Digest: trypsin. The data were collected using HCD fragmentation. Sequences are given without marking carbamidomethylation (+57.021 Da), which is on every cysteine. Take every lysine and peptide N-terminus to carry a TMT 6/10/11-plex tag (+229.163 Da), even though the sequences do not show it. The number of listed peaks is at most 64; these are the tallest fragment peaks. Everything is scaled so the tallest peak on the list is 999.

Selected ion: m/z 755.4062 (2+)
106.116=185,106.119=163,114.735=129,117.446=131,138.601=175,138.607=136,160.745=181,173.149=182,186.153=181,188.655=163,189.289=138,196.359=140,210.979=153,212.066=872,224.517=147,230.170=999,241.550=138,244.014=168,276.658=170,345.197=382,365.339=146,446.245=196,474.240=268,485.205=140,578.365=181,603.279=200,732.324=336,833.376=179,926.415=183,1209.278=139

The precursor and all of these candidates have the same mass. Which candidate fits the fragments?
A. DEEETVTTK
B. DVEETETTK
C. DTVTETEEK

Candidate A: DEEETVTTK. How many b and y ions match? 6 for A, 2 for B and 2 for C.

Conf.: 0.99
Peak annotations:
  230.170 tag ion
  345.197 b1
  446.245 a2
  474.240 b2
  578.365 y3
  603.279 b3
  732.324 b4
  833.376 b5